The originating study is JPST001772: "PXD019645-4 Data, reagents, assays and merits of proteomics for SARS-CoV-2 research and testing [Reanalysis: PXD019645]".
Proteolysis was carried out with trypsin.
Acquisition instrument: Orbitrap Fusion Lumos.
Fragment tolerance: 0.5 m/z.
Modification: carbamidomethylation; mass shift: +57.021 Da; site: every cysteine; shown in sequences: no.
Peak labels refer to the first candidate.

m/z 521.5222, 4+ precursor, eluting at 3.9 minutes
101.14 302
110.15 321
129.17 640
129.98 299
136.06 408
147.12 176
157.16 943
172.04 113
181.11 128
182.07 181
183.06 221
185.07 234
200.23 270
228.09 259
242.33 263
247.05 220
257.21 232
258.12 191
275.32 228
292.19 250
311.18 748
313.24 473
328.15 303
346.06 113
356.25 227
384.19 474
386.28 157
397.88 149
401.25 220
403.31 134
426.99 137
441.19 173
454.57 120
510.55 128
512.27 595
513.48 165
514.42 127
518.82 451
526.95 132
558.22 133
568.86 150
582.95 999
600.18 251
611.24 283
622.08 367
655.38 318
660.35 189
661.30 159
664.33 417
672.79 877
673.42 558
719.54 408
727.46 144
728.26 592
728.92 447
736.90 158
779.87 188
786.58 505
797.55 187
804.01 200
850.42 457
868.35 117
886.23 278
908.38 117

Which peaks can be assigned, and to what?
[(157.16, "a2"), (672.79, "y10 2+"), (129.17, "y1-H2O"), (512.27, "b5"), (786.58, "y12 2+"), (384.19, "b4"), (313.24, "b3"), (850.42, "y13 2+"), (136.06, "Y immonium"), (110.15, "H immonium"), (611.24, "b6"), (886.23, "y14 2+"), (185.07, "b2"), (275.32, "y2"), (356.25, "a4"), (660.35, "y5"), (797.55, "y6"), (147.12, "y1"), (736.90, "y11 2+"), (386.28, "y3-NH3"), (403.31, "y3"), (908.38, "y7-NH3")]

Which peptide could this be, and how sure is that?
ALQAQVQYQQQHEQQKK
Posterior probability: 0.99

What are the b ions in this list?
b2, b3, b4, b5 and b6.

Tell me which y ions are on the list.
y1, y2, y3, y5, y6, y10, y11, y12, y13 and y14.

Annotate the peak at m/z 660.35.
Assignment for m/z 660.35: y5, i.e. the last 5 residues (EQQKK), charge 1+.